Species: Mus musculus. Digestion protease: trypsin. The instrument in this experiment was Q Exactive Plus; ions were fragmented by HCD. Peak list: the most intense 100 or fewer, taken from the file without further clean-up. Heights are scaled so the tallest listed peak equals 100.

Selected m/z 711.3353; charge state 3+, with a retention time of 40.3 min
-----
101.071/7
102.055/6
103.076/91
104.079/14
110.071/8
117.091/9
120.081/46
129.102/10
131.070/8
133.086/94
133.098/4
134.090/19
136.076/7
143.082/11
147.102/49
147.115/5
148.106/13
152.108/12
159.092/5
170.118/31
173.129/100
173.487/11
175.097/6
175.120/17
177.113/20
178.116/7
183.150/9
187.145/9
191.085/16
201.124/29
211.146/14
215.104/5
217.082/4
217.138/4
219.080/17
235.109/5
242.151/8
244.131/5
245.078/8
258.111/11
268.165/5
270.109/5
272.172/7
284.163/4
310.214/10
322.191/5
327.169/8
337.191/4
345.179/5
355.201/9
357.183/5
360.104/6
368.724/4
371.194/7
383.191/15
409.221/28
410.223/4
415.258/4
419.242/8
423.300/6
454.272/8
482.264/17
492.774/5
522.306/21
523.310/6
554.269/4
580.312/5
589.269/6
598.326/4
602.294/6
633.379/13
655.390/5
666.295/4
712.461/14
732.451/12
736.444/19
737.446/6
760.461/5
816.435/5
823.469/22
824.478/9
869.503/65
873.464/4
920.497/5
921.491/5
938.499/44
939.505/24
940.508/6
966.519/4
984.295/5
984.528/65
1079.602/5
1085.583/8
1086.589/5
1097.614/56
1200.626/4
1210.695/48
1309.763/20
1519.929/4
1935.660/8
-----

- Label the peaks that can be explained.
  101.071 imm. Q, 102.055 imm. E, 120.081 imm. F, 175.120 y(1), 191.085 a(2), 219.080 b(2), 322.191 y(2), 368.724 y(5)²⁺, 409.221 y(3), 410.223 y(3) isotope, 522.306 y(4), 523.310 y(4) isotope, 589.269 b(5), 736.444 y(5), 737.446 y(5) isotope, 823.469 y(6), 824.478 y(6) isotope, 920.497 y(7)-H2O, 921.491 y(7)-NH3, 938.499 y(7), 939.505 y(7) isotope, 940.508 y(7) 2nd isotope, 1085.583 y(8), 1086.589 y(8) isotope

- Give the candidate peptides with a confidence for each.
  SMIQEVDEDFDSK[hydroxyisobutyryl]LSFR (prob. 90%)

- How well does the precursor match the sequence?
  The calculated m/z is 711.3333, so the error is +2.9 ppm.

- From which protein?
  EF-hand domain-containing protein D2 (Efhd2, Q9D8Y0), residues 135 to 151.